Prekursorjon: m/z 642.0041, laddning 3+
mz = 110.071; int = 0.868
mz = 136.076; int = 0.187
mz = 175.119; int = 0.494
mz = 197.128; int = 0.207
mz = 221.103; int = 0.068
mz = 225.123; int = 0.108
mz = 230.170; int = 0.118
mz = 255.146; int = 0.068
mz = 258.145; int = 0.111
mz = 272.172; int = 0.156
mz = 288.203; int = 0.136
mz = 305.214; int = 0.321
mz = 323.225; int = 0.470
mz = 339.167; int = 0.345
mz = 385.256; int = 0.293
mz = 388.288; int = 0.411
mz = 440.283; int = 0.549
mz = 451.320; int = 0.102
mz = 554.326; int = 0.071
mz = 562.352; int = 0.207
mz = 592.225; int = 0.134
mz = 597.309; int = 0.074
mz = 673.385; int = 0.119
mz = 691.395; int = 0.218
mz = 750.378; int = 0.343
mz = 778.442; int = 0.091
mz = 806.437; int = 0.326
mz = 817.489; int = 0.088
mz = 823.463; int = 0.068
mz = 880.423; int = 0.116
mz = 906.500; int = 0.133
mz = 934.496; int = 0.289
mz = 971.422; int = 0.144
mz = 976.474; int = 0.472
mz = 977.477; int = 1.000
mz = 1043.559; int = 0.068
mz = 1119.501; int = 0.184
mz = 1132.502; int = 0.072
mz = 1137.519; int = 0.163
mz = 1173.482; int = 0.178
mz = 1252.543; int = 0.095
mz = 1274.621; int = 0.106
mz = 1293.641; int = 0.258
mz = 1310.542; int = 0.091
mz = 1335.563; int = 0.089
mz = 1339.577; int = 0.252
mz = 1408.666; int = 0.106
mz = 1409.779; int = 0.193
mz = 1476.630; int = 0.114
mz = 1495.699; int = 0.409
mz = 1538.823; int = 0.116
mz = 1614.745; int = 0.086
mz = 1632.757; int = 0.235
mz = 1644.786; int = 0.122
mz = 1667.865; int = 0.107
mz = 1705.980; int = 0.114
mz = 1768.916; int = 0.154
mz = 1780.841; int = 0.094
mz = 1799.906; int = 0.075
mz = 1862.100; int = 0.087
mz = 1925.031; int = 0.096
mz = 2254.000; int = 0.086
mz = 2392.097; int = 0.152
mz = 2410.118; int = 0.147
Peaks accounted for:
immonium Y	136.076
y1	175.119
y2-NH3	255.146
b3	258.145
y2	272.172
whole tag	305.214
y3	385.256
y6	750.378
y8	976.474
Peptide: SGLEEK[TMTpro]PESYDIPR
Match confidence: 85%
Chemical formula: C78[13C]7H135N19[15N]2O29 | Calculated mass: 1922.9910 Da | Precursor mass error: -0.3 ppm | Bonds covered: 6 of 13 | From protein: COX15 homolog, cytochrome c oxidase assembly protein (Yeast), isoform CRA_a (Cox15, A6JHD6)

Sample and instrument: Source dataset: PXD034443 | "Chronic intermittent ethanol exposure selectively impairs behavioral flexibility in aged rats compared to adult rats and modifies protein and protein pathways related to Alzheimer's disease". Species of origin: Rattus norvegicus. Experimental condition: material: hippocampus; time: young adult (8 weeks old at start); tmt mix: ethanol gavage and water gavage rats; fraction: 7. Proteolysis: trypsin. Data were collected on Q Exactive HF.